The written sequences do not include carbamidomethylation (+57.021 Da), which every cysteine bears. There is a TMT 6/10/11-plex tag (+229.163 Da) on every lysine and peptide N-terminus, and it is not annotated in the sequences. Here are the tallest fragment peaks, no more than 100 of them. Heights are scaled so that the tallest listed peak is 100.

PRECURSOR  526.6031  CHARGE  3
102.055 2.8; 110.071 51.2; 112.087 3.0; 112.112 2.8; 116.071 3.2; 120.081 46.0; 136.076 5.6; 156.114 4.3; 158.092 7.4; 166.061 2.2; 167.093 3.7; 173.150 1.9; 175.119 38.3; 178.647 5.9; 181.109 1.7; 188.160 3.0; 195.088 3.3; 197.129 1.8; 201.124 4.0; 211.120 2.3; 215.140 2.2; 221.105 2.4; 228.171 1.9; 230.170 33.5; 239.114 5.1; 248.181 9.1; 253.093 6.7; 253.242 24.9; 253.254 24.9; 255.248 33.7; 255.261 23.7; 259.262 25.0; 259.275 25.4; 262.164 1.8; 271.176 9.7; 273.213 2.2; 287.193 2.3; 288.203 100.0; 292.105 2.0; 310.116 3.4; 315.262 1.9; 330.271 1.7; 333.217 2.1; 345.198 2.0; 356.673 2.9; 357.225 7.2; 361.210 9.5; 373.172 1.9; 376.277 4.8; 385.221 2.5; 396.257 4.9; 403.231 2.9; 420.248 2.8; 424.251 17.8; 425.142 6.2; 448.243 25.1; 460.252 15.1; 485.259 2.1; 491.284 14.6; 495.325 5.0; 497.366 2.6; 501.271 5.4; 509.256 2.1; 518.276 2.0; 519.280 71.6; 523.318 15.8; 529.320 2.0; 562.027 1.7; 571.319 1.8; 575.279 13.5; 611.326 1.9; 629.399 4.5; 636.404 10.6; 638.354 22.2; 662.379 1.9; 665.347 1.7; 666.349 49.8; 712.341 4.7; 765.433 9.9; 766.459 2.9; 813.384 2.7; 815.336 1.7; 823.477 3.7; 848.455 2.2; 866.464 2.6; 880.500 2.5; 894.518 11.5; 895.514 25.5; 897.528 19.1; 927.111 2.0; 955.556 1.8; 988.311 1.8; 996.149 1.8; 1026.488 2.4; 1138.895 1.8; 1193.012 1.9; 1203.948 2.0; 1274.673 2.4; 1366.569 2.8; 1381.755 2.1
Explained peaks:
175.119 → y1+
288.203 → y2+
403.231 → y3+
460.252 → y4+
575.279 → y5+
712.341 → y6+
356.673 → y6++
813.384 → y7+
361.210 → b1+
448.243 → b2+
519.280 → b3+
666.349 → b4+
866.464 → b6+
158.092 → y1-NH3+
271.176 → y2-NH3+
385.221 → y3-H2O+
501.271 → b3-H2O+
848.455 → b6-H2O+
333.217 → a1+
420.248 → a2+
491.284 → a3+
638.354 → a4+
201.124 → int. VT
211.120 → int. TH-CO
221.105 → int. TH-H2O
239.114 → int. TH
253.093 → int. HD
310.116 → int. HDG
425.142 → int. HDGN[+0.9840]
110.071 → imm H
112.087 → imm R-NH3
120.081 → imm F
230.170 → whole tag
Suggested sequence: MSAFVTHDGN[+0.9840]LR 0.99
Mods: deamidation on N10 | Theoretical neutral mass: 1576.7871 Da | Precursor mass error: +0.3 ppm | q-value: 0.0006 | Precursor neutral mass: 1576.787 Da

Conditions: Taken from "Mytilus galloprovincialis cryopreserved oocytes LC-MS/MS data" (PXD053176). The sample was obtained from Mytilus galloprovincialis. Sample details: material: oocytes; multiplexed conditions: seawater control, DMSO 1.5 M, ethylene glycol 1.5 M, each cryoprotectant with flash freezing or monitored slow freezing; fraction: 4. The peptides come from proteins digested with trypsin. Spectra from LTQ Orbitrap Elite.